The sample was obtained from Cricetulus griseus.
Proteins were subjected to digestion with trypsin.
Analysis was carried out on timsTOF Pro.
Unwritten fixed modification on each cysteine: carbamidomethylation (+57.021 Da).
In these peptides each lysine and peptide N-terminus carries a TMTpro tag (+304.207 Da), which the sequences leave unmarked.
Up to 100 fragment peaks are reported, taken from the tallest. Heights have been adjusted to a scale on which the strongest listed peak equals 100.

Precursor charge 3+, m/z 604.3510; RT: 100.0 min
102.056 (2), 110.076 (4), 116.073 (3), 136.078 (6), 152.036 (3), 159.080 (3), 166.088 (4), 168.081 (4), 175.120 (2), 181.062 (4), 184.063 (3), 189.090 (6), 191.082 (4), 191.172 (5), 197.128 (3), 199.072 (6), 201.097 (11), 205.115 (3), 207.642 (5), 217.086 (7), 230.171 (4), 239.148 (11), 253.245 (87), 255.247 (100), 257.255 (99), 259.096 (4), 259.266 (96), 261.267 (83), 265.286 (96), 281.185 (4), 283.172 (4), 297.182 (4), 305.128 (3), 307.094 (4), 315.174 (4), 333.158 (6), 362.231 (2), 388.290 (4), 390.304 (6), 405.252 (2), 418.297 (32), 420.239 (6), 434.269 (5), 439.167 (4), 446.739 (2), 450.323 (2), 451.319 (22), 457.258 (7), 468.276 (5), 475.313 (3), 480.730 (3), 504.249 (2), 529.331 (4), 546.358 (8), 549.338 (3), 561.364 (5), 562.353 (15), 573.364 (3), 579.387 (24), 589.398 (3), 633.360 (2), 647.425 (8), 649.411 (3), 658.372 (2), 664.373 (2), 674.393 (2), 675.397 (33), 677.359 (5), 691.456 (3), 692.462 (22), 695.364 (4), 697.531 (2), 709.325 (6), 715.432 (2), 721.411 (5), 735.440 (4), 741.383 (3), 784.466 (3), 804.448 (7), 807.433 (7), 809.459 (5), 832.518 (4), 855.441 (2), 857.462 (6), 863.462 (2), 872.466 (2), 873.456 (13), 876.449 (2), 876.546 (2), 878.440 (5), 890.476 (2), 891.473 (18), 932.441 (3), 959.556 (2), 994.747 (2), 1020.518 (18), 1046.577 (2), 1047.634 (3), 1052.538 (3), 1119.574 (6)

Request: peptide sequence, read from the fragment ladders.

Precursor (3+) at m/z 604.3510: neutral mass 1810.031 Da.

y ladder, read from the C-terminal end, beginning with water plus a proton (19.018):
y1 451.319: +432.301 = K(+304.21)
y2 579.387: +128.068 = Q
y3 692.462: +113.075 = L/I
Last y -> MH+ (whole peptide): 1118.58 = an unassigned stretch

b series | from N-terminus | start H+ (1.007):
b1 418.297: +417.290 = L/I with the terminal +304.21
b2 546.358: +128.061 = Q
b3 675.397: +129.039 = E
b4 804.448: +129.051 = E
b5 891.473: +87.025 = S
b6 1020.518: +129.045 = E
b7 1119.574: +99.056 = V
Difference between MH+ less water and the last b ion: 673.45 = an unassigned stretch

Answer: the peptide is LQEESEVLQK, with calculated mass 1810.033 Da. Note that the steps do not separate L from I.

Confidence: high, 99%
Peak identities: 102.056 immonium E, 390.304 a1, 418.297 b1, 451.319 y1, 529.331 b2-NH3, 546.358 b2, 561.364 y2-H2O, 562.353 y2-NH3, 579.387 y2, 633.360 y8^2, 658.372 b3-NH3, 675.397 b3, 692.462 y3, 804.448 b4, 873.456 b5-H2O, 891.473 b5, 1020.518 b6, 1119.574 b7